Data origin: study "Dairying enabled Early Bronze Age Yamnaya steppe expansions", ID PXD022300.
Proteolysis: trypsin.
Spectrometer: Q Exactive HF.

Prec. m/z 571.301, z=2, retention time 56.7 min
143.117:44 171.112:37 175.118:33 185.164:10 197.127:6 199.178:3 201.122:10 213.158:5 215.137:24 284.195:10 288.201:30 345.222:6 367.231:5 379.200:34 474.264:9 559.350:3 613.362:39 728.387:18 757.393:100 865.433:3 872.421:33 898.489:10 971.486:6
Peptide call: GIVDPWEAVR - very likely
Modifications: none
Calculated monoisotopic mass: 1140.5928 Da
Cleavages seen: 6 of 9
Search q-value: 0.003
Residues the ladder does not order: G1-I2, P5-W6, A8-V9
Peak assignments:
175.118,y1
345.222,y3
474.264,y4
757.393,y6
379.200,y6^2
872.421,y7
971.486,y8
171.112,b2
143.117,a2
185.164,int(IV-CO)
213.158,int(IV)